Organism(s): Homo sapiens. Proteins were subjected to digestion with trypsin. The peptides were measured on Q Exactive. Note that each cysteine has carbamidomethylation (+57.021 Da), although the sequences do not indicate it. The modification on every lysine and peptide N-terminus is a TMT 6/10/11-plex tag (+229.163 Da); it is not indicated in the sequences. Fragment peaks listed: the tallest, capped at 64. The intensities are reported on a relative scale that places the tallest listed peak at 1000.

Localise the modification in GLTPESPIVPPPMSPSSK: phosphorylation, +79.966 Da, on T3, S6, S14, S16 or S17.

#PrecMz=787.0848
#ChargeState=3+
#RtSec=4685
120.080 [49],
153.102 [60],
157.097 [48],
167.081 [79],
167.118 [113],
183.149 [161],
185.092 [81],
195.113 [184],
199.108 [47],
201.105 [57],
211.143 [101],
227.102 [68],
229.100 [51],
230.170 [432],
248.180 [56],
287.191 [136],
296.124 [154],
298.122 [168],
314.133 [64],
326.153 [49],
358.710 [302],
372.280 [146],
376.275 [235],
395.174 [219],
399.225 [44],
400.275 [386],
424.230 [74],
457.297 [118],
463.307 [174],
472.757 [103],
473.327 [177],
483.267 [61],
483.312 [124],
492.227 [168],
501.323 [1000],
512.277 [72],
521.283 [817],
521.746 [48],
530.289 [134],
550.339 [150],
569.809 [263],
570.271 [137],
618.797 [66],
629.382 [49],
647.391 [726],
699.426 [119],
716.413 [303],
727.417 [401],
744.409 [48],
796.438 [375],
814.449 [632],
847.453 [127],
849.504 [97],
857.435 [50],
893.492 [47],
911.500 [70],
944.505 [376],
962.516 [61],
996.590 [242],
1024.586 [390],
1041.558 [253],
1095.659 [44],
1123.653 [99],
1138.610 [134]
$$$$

The modified site is S14, giving GLTPESPIVPPPMS[+79.9663]PSSK. Supporting ion data: y3+ at 550.339 and y4+ at 647.391. Fit: S14, not S16. The signal assigned to y2+ at 463.307, y3+ at 550.339 and y4+ at 647.391 is compatible with S14 and not with S17. Localization to S14 is in line with y8++ at 570.271, b6+ at 814.449 and b8+ at 1024.586; localization to S6 is not.

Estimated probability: 99%
Fragment ions:
376.275	y1+
463.307	y2+
550.339	y3+
647.391	y4+
521.746	y7++
570.271	y8++
618.797	y9++
287.191	b1+
400.275	b2+
501.323	b3+
727.417	b5+
814.449	b6+
911.500	b7+
1024.586	b8+
1123.653	b9+
629.382	y4-H2O+
716.413	y5-H3PO4+
358.710	y5-H3PO4++
847.453	y6-H3PO4+
424.230	y6-H3PO4++
944.505	y7-H3PO4+
472.757	y7-H3PO4++
1041.558	y8-H3PO4+
521.283	y8-H3PO4++
1138.610	y9-H3PO4+
569.809	y9-H3PO4++
483.312	b3-H2O+
796.438	b6-H2O+
893.492	b7-H2O+
372.280	a2+
473.327	a3+
699.426	a5+
996.590	a8+
1095.659	a9+
157.097	int(SP-CO)
167.081	int(SP-H2O)
167.118	int(PP-CO)
183.149	int(PI-CO)
185.092	int(SP)
195.113	int(PP)
199.108	int(TP)
201.105	int(PM-CO)
211.143	int(PI)
227.102	int(PE)
229.100	int(PM)
296.124	int(PES-H2O)
314.133	int(PES)
326.153	int(PPM)
230.170	cleaved tag